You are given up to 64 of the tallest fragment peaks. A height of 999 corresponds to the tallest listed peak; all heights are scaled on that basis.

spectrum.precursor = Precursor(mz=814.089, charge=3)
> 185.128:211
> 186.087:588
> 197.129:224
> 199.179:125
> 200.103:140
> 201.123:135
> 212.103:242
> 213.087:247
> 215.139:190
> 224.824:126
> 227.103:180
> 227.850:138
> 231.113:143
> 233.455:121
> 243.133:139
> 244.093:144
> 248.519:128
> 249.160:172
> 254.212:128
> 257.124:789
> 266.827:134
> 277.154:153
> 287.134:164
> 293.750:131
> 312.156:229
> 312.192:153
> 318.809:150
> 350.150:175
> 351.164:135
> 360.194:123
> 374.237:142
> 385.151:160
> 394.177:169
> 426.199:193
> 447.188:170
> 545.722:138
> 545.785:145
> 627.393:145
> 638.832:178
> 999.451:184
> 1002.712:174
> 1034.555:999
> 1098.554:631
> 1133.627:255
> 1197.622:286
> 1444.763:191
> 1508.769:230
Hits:
  GQAIYLTANPDVVPMALLHNM[+15.9949]R (prob. 0.55)
  GQAIYLTANPDVVPM[+15.9949]ALLHNMR (prob. 0.35)
Source protein: Probable potassium transport system protein Kup (kup, Q8KAT2)
Organism: Chlorobaculum tepidum
Assigned peaks (first sequence): [(186.087, "b2"), (257.124, "b3"), (287.134, "y4++"), (312.156, "internal PDV"), (426.199, "internal NPDV"), (1034.555, "y9-CH4SO"), (1098.554, "y9"), (1133.627, "y10-CH4SO"), (1197.622, "y10"), (1444.763, "y13-CH4SO"), (1508.769, "y13")]

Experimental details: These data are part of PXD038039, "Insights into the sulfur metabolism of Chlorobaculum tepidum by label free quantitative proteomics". Material from Chlorobaculum tepidum TLS was analysed. The sample: material: whole cell lysate; time: 40 hours post incubation. The proteins were cleaved with trypsin. Fragmentation: HCD.